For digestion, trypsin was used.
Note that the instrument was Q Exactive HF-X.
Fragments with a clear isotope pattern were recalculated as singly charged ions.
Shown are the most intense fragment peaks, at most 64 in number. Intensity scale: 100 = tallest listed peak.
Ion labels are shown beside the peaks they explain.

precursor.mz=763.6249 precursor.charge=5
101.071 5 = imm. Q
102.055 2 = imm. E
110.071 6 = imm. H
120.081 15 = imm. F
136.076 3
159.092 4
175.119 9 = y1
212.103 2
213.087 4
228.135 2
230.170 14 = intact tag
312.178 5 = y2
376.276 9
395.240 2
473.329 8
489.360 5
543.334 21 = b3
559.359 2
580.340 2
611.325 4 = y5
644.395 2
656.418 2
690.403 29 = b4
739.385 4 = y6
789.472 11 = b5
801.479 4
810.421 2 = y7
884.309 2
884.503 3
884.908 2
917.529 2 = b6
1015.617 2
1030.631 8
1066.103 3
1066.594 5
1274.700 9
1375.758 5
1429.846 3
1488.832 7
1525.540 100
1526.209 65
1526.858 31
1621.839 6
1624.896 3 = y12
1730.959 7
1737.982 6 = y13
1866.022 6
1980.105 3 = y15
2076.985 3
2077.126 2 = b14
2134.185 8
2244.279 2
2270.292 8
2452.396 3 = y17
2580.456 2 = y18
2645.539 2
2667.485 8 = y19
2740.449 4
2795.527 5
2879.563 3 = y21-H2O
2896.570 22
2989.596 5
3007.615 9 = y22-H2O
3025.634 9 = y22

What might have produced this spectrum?
[TMT6plex]-ALEFVQTESQK[TMT6plex]DLEITK[TMT6plex]ENLAQAVEHR
How sure: 99%